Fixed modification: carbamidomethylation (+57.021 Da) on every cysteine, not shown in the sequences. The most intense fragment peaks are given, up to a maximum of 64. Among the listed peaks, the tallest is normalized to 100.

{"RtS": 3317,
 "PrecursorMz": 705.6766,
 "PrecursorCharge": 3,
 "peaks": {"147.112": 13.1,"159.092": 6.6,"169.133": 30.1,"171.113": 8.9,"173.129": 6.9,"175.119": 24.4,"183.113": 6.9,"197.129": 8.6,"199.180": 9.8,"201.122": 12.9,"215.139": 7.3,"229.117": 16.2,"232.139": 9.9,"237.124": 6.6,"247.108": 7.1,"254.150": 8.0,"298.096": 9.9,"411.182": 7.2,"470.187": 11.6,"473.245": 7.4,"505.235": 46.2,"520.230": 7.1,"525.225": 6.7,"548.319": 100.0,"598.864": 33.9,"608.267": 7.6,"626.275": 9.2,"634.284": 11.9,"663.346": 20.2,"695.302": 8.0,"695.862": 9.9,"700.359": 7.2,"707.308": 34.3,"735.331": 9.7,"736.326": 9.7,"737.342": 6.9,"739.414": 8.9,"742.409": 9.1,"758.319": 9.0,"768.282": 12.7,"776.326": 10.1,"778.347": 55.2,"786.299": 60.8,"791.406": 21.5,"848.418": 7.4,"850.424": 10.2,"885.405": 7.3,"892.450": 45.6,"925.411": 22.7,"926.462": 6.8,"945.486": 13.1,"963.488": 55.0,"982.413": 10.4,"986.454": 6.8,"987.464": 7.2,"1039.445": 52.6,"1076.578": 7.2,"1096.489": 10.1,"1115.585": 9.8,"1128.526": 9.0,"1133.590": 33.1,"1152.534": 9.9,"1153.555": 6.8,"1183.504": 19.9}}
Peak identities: y1 = 175.12, y4 = 548.32, y5 = 663.35, y6 = 791.41, y7 = 892.45, y8 = 963.49, y9 = 1076.58, y10 = 1133.59, b2 = 298.10, b3 = 411.18, b4 = 525.23, b5 = 626.28, b6 = 786.30, b8 = 982.41, b9 = 1039.45, b9(2+) = 520.23, b10 = 1152.53, y8-H2O = 945.49, y8-H2O(2+) = 473.25, y10-H2O = 1115.59, b5-H2O = 608.27, b6-H2O = 768.28, int(PV-CO) = 169.13, int(GI) = 171.11, int(PV) = 197.13, int(PVG) = 254.15
Peptide matches: {"CHLNTCPVGIATQDPYLR": "99%"}
Elemental formula: C90H143N27O28S2
Calculated mass: 2114.0037 Da
Precursor mass error: +2.0 ppm
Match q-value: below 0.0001

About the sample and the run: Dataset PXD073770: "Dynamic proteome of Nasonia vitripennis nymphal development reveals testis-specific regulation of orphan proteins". Sampled organism(s): Nasonia vitripennis. Cleavage enzyme: trypsin. Acquisition instrument: Q Exactive HF.